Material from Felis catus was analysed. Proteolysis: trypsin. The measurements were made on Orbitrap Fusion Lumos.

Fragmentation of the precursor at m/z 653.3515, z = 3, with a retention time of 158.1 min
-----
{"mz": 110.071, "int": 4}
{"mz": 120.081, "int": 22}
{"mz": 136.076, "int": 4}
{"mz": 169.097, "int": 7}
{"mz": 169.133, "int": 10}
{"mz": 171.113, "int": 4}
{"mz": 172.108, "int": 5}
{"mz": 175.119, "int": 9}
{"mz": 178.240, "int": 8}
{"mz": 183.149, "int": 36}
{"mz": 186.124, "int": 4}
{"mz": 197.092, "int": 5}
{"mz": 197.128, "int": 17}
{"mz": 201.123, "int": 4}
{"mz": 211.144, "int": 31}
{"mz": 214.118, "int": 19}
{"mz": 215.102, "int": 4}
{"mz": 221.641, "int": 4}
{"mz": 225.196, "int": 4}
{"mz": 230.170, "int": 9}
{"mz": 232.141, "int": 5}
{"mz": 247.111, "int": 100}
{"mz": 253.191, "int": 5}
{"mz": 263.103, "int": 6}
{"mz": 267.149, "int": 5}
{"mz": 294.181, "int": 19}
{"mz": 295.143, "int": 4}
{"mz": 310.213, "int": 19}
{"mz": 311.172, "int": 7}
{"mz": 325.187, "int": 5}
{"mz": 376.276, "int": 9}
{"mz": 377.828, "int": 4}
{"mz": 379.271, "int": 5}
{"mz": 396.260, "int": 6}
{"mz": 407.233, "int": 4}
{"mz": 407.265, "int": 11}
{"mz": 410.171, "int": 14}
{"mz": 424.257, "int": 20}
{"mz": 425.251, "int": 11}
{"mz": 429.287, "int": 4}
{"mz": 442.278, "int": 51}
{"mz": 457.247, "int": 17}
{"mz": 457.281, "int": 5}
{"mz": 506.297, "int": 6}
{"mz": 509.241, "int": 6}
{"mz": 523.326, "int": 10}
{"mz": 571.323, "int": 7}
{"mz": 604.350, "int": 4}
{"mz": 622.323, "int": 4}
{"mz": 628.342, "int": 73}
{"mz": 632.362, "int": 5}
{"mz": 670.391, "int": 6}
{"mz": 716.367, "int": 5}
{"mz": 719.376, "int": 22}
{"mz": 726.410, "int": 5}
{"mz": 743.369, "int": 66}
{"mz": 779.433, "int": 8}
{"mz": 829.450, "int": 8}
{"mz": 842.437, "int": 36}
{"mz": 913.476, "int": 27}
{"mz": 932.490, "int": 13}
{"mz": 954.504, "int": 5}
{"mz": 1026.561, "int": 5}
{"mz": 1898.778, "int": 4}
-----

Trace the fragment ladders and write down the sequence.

Charge 3+ and m/z 653.3515 put the neutral mass of the precursor at 1957.033 Da.

The y-ion series, read from the C-terminus, with a start of 19.018 (water plus a proton):
y1 175.119: +156.101 = R
y2 232.141: +57.022 = G
y4 442.278: +210.137 = a gap that could be L/I + P
y5 571.323: +129.045 = E
y6 628.342: +57.019 = G
y7 743.369: +115.027 = D
y8 842.437: +99.068 = V
y9 913.476: +71.039 = A
y10 1026.561: +113.085 = L/I
Interval from the last y ion to the full peptide (MH+): 931.48 = an unresolved gap

b series read N-terminus first; origin at a proton (1.007):
b2 214.118: +213.111 = a gap that could be G + R, or N + V
b3 311.172: +97.054 = P
b4 424.257: +113.085 = L/I
b5 523.326: +99.069 = V
b6 670.391: +147.065 = F
b8 932.490: +262.099 = a gap that could be D + F, or M + M

These singly charged ions give only part of the sequence: [213.111]PLVF[262.099]LAVDGE[210.137]GR. L is written for L/I.

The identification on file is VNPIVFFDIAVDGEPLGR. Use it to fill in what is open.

213.111 Da is VN, whose residues add up to 213.111.
262.099 Da is FD, whose residues add up to 262.095.
210.137 Da is PL, whose residues add up to 210.137.
The whole peptide comes to 1957.031 Da, against 1957.033 measured.

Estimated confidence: 0.99
Matched peaks: 175.119 y1, 232.141 y2, 442.278 y4, 221.641 y4(2+), 571.323 y5, 628.342 y6, 743.369 y7, 842.437 y8, 913.476 y9, 1026.561 y10, 214.118 b2, 311.172 b3, 424.257 b4, 523.326 b5, 670.391 b6, 932.490 b8, 425.251 y4-NH3, 197.092 b2-NH3, 407.233 b4-NH3, 506.297 b5-NH3, 186.124 a2, 396.260 a4, 171.113 internal AV, 183.149 internal PI-CO, 211.144 internal PI, 215.102 internal VD, 263.103 internal FD, 267.149 internal FF-CO, 295.143 internal FF, 310.213 internal PIV, 325.187 internal NPI, 410.171 internal FFD, 457.281 internal PIVF, 509.241 internal VFFD, 604.350 internal PIVFF, 719.376 internal PIVFFD, 120.081 imm(F)